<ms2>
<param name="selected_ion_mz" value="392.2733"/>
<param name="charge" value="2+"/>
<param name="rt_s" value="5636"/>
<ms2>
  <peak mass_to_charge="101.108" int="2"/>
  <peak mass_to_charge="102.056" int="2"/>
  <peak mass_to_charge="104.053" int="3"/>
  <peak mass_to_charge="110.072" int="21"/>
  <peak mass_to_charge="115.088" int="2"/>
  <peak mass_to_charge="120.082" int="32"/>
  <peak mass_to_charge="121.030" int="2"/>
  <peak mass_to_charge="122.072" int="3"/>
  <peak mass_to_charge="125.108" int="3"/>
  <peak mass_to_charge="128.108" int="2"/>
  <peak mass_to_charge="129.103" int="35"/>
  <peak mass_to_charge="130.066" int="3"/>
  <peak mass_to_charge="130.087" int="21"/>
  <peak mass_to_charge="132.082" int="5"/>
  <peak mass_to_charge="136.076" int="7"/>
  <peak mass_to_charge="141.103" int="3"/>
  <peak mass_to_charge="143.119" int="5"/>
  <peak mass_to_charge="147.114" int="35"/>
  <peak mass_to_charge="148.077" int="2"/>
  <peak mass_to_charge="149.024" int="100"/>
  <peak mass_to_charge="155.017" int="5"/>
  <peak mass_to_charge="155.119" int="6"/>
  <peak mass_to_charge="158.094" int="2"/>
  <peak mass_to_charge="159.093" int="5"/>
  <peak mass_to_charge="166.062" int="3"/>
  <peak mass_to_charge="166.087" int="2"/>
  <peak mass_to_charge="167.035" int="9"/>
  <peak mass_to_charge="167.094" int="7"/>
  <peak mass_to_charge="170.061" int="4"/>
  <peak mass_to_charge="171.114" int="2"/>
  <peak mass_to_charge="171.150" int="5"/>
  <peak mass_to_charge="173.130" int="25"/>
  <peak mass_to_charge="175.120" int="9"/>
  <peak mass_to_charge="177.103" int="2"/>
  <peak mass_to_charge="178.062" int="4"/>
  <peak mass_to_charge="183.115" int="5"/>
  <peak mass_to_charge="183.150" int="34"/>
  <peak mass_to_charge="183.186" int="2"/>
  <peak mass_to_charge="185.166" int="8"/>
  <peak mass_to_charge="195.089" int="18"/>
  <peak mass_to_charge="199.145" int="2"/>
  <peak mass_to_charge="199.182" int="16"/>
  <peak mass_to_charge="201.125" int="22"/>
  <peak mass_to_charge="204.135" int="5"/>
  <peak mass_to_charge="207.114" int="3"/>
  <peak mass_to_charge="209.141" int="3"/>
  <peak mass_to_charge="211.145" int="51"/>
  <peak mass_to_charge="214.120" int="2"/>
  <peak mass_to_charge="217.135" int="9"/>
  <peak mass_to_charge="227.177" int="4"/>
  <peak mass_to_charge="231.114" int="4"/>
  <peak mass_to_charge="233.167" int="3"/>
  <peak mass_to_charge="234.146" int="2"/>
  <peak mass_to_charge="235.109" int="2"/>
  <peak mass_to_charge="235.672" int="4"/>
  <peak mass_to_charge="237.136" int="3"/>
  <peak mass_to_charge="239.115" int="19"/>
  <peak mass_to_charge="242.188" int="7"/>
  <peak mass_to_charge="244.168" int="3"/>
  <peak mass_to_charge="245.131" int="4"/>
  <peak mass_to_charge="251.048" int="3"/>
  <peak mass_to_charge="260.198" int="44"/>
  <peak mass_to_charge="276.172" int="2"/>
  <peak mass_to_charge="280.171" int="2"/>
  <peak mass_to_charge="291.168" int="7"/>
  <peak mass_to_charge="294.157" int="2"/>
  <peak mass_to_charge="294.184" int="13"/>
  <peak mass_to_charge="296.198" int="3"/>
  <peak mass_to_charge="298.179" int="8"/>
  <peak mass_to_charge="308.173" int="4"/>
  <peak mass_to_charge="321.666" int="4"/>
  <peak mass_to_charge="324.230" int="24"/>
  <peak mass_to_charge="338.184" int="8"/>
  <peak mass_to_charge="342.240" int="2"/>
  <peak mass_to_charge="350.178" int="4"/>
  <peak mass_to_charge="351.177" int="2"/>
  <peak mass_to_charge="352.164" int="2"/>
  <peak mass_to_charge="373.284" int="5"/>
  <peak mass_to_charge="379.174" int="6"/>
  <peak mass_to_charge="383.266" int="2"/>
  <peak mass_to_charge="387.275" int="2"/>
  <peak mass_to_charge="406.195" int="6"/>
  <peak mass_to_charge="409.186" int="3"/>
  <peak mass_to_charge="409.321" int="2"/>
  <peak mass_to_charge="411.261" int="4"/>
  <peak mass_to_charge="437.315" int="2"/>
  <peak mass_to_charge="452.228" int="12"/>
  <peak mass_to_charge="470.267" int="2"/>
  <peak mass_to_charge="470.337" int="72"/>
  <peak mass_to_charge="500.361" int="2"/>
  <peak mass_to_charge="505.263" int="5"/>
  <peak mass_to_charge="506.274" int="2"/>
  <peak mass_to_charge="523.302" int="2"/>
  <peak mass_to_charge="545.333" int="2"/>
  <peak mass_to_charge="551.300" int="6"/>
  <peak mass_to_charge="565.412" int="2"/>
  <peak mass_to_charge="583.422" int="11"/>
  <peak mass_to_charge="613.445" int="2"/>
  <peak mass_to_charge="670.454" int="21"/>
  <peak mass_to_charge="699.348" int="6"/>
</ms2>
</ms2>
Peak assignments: 470.337 (y4), 260.198 (y2), 147.114 (y1), 129.103 (y1-H2O), 173.130 (a2), 324.230 (int IPI), 201.125 (b2), 130.087 (y1-NH3), 670.454 (y6), 583.422 (y5), 298.179 (int SIP), 242.188 (y2-H2O), 183.115 (b2-H2O), 373.284 (y3), 411.261 (b4), 235.672 (y4++), 296.198 (b3-H2O), 383.266 (p-H2O++), 101.108 (imm(K)), 437.315 (int IPIL)
Shortlist:
1) LSIPILK (favoured)
2) ISLPILK (outside chance)
3) LSLPILK (outside chance)

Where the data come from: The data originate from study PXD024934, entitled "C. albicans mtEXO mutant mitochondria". Sampled organism(s): Candida albicans. Conditions of this sample: material: isolated mitochondria; extract: FASP trypsin digest. Peptides were produced with trypsin as the protease. Measured on LTQ Orbitrap Elite (HCD).